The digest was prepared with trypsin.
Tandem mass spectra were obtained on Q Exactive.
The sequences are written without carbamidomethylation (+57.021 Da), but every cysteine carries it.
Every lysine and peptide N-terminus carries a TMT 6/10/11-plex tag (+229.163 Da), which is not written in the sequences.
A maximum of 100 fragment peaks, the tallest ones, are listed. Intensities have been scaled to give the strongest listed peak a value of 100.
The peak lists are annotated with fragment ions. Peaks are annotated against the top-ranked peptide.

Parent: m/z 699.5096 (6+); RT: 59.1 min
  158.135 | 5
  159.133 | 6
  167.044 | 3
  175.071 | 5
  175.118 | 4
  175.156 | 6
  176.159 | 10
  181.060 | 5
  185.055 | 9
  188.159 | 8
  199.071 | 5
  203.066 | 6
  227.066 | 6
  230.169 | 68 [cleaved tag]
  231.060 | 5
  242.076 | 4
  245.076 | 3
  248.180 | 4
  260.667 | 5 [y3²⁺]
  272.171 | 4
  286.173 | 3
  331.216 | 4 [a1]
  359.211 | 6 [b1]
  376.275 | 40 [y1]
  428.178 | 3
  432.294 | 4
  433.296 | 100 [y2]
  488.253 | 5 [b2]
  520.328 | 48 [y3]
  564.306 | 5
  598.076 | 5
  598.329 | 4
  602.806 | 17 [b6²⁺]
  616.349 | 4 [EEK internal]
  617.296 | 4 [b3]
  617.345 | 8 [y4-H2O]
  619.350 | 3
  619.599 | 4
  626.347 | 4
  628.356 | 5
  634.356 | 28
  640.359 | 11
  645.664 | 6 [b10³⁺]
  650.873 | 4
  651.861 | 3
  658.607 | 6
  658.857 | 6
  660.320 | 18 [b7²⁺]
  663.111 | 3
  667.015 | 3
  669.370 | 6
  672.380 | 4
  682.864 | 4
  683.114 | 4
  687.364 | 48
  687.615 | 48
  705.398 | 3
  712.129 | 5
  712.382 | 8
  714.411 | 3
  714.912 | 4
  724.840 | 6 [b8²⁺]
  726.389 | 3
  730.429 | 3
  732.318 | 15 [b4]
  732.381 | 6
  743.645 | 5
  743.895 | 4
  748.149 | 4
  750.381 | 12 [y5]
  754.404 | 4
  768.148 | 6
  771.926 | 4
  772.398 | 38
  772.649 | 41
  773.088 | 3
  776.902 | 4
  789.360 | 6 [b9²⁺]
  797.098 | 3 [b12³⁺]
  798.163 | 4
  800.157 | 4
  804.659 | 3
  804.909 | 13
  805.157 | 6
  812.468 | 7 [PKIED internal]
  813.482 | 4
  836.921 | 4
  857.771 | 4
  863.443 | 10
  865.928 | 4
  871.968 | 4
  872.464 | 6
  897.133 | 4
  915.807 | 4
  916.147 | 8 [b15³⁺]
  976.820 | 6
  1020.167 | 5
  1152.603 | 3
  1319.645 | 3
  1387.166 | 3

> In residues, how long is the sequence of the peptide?
Peptide length = 26 residues.

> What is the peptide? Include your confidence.
EEEDKDDEEKPKIEDVGS[Phospho]DEEDDSGK
Confidence: almost certain

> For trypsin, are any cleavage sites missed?
After K5 and K12; 2 in total.

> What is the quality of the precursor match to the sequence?
The computed m/z is 699.5094; the error is therefore +0.2 ppm.

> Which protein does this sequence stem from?
Heat shock protein HSP 90-beta (HSP90AB1, P08238), residues 238 to 263.